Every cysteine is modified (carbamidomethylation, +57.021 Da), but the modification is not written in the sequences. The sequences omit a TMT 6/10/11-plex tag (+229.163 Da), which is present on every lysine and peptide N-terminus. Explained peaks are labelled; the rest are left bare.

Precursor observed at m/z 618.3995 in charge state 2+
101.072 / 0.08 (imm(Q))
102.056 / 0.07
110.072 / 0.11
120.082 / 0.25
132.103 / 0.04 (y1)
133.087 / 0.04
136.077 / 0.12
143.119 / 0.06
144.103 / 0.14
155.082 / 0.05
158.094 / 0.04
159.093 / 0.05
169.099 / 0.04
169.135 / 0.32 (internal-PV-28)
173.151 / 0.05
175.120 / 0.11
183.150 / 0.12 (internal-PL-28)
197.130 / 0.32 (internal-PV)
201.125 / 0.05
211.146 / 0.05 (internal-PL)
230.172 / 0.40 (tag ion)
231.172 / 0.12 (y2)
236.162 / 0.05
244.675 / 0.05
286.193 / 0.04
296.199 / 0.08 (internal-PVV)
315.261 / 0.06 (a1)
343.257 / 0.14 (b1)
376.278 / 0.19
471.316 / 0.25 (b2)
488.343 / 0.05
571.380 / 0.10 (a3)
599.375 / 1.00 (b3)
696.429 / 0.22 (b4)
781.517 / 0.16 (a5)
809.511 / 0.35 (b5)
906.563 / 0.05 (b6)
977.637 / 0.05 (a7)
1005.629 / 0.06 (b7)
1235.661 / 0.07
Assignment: LQQPLPVVL
Confidence: high, 99%
Alternative assignments: -
Share of listed intensity explained: 71% | Precursor neutral mass: 1234.784 Da | Order not fixed by the main ion series: none

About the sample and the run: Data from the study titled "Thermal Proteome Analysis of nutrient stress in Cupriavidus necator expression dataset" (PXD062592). The sample originates from Cupriavidus necator H16. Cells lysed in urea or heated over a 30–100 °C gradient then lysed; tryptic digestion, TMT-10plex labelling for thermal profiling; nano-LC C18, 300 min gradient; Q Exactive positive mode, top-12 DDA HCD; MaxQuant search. Sample details: strain: H16; material: cells. Protease: trypsin. The experiment used Q Exactive as its mass spectrometer. The software merged each recognised isotope cluster into one peak at charge 1.